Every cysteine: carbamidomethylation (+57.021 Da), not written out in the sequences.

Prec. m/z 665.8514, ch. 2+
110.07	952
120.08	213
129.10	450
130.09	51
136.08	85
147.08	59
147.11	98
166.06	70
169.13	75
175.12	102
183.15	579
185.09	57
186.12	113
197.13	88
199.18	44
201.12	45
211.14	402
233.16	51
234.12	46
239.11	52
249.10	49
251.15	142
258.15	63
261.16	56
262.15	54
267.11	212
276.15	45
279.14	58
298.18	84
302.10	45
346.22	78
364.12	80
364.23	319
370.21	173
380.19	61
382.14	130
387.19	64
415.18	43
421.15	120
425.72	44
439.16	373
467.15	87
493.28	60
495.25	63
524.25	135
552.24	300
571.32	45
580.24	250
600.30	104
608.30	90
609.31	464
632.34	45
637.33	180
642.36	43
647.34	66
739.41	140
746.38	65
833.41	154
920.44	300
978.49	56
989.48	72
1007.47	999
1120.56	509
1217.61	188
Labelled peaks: 175.12: y1 | 262.15: y2 | 632.34: y5 | 746.38: y6 | 833.41: y7 | 920.44: y8 | 1007.47: y9 | 1120.56: y10 | 1217.61: y11 | 609.31: y11++ | 211.14: b2 | 600.30: y11-H2O++ | 183.15: a2 | 298.18: PLS internal
Putative IDs: {"IPLSSSNQEISR": 0.99}
Modified residues: none
Calculated monoisotopic mass: 1329.6888 Da
Share of listed intensity explained: 39%
Order not fixed by the main ion series: Q8-I10

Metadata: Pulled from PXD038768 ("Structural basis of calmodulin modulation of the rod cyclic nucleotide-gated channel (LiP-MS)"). The biological material was derived from Bos taurus. The sample: material: rod outer segment membranes. Digestion of the proteins employed trypsin. Tandem mass spectra were obtained on Orbitrap Exploris 480 by means of HCD fragmentation.